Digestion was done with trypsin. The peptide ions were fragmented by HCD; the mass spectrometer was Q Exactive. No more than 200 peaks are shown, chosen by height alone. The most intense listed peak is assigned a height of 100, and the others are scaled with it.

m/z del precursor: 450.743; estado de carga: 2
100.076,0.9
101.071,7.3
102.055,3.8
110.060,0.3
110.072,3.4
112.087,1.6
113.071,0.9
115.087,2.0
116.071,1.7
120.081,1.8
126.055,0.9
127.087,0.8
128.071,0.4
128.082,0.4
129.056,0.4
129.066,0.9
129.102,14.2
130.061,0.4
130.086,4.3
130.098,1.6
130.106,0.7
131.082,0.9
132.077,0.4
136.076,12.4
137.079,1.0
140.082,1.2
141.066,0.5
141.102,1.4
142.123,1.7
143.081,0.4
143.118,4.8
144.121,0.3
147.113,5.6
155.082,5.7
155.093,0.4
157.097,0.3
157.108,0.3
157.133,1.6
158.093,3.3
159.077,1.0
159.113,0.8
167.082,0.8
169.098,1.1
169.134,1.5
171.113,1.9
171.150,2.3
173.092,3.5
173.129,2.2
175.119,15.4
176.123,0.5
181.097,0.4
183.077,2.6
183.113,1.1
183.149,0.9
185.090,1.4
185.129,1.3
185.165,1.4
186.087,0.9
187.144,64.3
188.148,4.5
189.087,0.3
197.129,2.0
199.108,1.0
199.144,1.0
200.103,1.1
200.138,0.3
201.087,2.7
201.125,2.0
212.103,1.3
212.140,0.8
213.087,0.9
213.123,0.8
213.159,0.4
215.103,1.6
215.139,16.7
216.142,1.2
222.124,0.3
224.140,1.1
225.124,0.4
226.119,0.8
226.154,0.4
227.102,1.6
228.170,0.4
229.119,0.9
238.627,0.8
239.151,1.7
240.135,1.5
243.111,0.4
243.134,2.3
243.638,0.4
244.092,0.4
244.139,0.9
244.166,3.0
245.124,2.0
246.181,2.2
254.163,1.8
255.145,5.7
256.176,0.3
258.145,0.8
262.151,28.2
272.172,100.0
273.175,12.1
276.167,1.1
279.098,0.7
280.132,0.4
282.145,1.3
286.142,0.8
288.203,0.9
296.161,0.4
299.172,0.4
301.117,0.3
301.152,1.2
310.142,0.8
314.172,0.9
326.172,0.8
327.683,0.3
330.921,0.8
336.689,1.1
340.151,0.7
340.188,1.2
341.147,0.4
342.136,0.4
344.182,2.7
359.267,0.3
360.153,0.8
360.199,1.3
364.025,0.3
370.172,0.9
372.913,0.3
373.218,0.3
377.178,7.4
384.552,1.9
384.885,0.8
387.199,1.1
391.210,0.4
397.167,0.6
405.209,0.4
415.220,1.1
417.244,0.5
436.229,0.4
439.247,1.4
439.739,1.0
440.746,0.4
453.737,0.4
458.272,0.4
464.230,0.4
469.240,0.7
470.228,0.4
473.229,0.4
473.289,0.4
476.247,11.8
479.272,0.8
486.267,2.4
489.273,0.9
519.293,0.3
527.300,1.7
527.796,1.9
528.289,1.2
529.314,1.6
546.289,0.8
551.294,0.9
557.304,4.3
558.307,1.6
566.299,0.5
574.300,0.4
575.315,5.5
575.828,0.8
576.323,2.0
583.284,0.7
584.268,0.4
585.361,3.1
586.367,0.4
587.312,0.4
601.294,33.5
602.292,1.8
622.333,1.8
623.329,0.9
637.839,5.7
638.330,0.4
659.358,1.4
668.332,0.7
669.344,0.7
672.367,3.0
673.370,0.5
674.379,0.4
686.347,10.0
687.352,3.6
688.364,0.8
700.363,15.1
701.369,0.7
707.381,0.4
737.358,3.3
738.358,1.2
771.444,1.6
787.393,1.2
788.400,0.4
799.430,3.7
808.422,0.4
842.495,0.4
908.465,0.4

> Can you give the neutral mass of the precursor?
899.471 Da, i.e. (m/z − 1.00728) × 2.

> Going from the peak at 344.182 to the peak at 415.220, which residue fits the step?
Gap: 71.038 | Match: alanine (A) | Residue mass: 71.037

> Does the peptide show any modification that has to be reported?
No, none.

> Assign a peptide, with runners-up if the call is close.
1. TLEAVDPR, 99%

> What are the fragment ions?
| m/z | ion |
|---|---|
| 175.119 | y_1 +R |
| 272.172 | y_2 +P |
| 387.199 | y_3 +D |
| 486.267 | y_4 +V |
| 557.304 | y_5 +A |
| 686.347 | y_6 +E |
| 799.430 | y_7 +L |
| 215.139 | b_2 +TL |
| 344.182 | b_3 +E |
| 415.220 | b_4 +A |
| 157.108 | y_1-H2O |
| 158.093 | y_1-NH3 |
| 254.163 | y_2-H2O |
| 255.145 | y_2-NH3 |
| 370.172 | y_3-NH3 |
| 469.240 | y_4-NH3 |
| 668.332 | y_6-H2O |
| 391.210 | y_7-H2O(2+) |
| 197.129 | b_2-H2O |
| 326.172 | b_3-H2O |
| 187.144 | a_2 |
| 143.118 | internal AV-CO |
| 171.113 | internal AV |
| 173.092 | internal EA-CO |
| 183.077 | internal EA-H2O |
| 185.090 | internal DP-CO |
| 201.087 | internal EA |
| 213.087 | internal DP |
| 215.103 | internal VD |
| 225.124 | internal LE-H2O |
| 243.134 | internal LE |
| 286.142 | internal AVD |
| 296.161 | internal LEA-H2O |
| 314.172 | internal LEA |
| 102.055 | Imm-E |
| 112.087 | Imm-R-NH3 |
| 144.121 | internal AV-CO isotope |
| 176.123 | y_1 isotope |
| 188.148 | a_2 isotope |
| 216.142 | b_2 isotope |
| 244.139 | internal LE isotope |
| 273.175 | y_2 isotope |
| 558.307 | y_5 isotope |
| 687.352 | y_6 isotope |

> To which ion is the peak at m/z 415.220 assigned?
The identity of the m/z 415.220 peak is b_4: the first 4 residues (TLEA), charge 1+.

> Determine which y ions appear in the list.
y1, y2, y3, y4, y5, y6 and y7.

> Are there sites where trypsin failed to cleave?
The peptide contains none.

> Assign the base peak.
At m/z 272.172: y_2, corresponding to the last 2 residues (PR), charge 1+.